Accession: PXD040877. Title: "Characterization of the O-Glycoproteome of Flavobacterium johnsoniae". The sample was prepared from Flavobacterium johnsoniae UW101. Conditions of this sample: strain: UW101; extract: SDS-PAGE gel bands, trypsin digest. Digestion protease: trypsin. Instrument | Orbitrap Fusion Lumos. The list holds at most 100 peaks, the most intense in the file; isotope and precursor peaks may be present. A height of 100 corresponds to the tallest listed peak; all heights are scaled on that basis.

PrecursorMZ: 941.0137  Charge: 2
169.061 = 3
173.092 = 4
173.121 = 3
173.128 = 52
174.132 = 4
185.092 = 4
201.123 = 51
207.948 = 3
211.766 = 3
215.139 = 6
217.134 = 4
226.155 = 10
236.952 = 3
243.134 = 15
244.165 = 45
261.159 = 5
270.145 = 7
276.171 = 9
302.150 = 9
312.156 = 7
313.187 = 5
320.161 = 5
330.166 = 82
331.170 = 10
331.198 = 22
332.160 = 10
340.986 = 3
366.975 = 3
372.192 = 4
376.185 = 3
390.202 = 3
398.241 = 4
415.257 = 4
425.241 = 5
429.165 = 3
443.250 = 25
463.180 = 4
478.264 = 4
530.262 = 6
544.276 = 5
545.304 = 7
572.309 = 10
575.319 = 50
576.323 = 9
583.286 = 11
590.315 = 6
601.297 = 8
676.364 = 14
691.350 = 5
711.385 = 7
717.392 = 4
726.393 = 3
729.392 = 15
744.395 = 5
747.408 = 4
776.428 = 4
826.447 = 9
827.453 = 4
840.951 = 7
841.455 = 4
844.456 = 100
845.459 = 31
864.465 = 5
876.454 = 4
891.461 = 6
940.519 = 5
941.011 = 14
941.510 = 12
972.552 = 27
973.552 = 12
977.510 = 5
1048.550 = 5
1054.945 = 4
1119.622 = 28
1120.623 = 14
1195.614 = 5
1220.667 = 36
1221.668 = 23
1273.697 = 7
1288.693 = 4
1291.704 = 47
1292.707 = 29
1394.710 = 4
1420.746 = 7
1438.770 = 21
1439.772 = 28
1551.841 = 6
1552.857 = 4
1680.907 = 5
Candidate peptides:
1) SIELFATFKPATPFSPK - confident
Monoisotopic mass: 1880.0084 Da
Error: +2.4 ppm
Intensity explained: 88%
Cleavages seen: 14 of 16
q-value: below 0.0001
Organism: Flavobacterium johnsoniae
Measured neutral mass: 1880.013 Da
Peak labels: 173.092 (int(AT)); 173.128 (a2); 174.132 (a2+i); 185.092 (int(SP)); 201.123 (b2); 215.139 (int(IE-CO)); 226.155 (y2-H2O); 243.134 (int(IE)); 244.165 (y2); 261.159 (int(LF)); 270.145 (int(PAT)); 276.171 (int(FK)); 302.150 (int(FAT-H2O)); 312.156 (b3-H2O); 313.187 (y3-H2O); 320.161 (int(FAT)); 330.166 (b3); 331.170 (b3+i); 331.198 (y3); 332.160 (int(PFS)); 372.192 (int(ELF-H2O)); 390.202 (int(ELF)); 398.241 (int(KPAT)); 415.257 (a4); 425.241 (b4-H2O); 443.250 (b4); 478.264 (y4); 572.309 (b5-H2O); 575.319 (y5); 576.323 (y5+i); 590.315 (b5); 601.297 (int(PATPFS)); 676.364 (y6); 729.392 (y7-H2O); 744.395 (b7-H2O); 747.408 (y7); 776.428 (y14^2); 826.447 (y8-H2O); 827.453 (y8-H2O+i); 840.951 (y15^2); 841.455 (y15^2+i); 844.456 (y8); 845.459 (y8+i); 891.461 (b8-H2O); 941.011 (prec^2); 941.510 (prec^2+i); 972.552 (y9); 973.552 (y9+i); 1119.622 (y10); 1120.623 (y10+i); 1220.667 (y11); 1221.668 (y11+i); 1273.697 (y12-H2O); 1288.693 (b12-H2O); 1291.704 (y12); 1292.707 (y12+i); 1438.770 (y13); 1439.772 (y13+i); 1680.907 (y15)